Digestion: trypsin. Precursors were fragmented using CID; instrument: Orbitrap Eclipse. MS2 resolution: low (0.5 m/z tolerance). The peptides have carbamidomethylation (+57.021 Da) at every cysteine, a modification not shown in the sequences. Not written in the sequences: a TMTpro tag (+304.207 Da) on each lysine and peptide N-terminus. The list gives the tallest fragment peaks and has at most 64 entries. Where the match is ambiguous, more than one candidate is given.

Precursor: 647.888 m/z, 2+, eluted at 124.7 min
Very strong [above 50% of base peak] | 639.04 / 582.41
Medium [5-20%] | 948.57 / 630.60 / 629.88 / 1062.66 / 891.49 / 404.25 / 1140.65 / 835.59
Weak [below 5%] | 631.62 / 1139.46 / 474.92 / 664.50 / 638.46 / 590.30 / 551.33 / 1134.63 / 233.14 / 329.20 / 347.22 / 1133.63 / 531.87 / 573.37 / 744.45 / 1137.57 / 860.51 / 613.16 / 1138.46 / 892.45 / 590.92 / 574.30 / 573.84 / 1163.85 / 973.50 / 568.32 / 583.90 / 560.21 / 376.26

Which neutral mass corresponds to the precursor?
1293.761 Da [(m/z − 1.00728) × 2].

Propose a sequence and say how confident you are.
1) VFIGNLNTL 0.99

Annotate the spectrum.
y2 = 233.14; y3-18 = 329.20; y3 = 347.22; a1 = 376.26; b1 = 404.25; b2 = 551.33; precursor-18^2+ = 639.04; b3 = 664.50; y7 = 744.45; b5 = 835.59; y8 = 891.49; y8 isotope = 892.45; b6 = 948.57; b7 = 1062.66

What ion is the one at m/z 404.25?
What appears at m/z 404.25 is b1, namely the first residue (V), charge 1+.